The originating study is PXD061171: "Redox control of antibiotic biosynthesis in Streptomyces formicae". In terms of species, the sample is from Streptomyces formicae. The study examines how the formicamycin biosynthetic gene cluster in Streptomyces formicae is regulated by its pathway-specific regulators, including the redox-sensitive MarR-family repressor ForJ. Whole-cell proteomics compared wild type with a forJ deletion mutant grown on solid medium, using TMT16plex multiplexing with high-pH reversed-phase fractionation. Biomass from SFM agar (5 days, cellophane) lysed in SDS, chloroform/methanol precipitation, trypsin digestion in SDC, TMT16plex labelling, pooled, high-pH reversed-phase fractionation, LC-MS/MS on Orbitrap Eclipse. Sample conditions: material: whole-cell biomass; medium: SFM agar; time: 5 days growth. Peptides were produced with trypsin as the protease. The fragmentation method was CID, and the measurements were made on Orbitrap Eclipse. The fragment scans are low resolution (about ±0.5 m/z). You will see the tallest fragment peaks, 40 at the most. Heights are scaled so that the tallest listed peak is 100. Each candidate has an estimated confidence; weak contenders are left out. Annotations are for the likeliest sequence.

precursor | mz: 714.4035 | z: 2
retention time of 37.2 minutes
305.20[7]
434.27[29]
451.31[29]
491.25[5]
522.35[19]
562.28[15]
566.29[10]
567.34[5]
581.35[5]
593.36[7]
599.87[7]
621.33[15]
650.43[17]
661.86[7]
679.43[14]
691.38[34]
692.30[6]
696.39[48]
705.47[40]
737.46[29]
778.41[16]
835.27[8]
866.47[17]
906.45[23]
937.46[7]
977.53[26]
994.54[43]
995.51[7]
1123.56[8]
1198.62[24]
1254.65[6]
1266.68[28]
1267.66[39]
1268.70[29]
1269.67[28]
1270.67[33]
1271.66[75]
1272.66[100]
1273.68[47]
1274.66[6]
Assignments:
451.31 y1+
522.35 y2+
593.36 y3+
650.43 y4+
737.46 y5+
866.47 y6+
937.46 y7+
994.54 y8+
434.27 b1+
491.25 b2+
562.28 b3+
691.38 b4+
778.41 b5+
906.45 b7+
977.53 b8+
705.47 parent-H2O++
692.30 b4+ 13C
995.51 y8+ 13C
Match: (+304.21)-EGAESGAAK(+304.21) - 0.99
Modified residues: a TMTpro tag on the N-terminus and a TMTpro tag on K9; Molecular formula: C48[13C]14H104N12[15N]4O21; Theoretical neutral mass: 1426.7913 Da; Error: +0.8 ppm; Matched intensity: 40%; Cleavages seen: 8 of 8; Source protein: Xylose isomerase (xylA, A0ABY3WHP6); Protein positions: 143-151; Species: Streptomyces formicae; Order taken from the database: none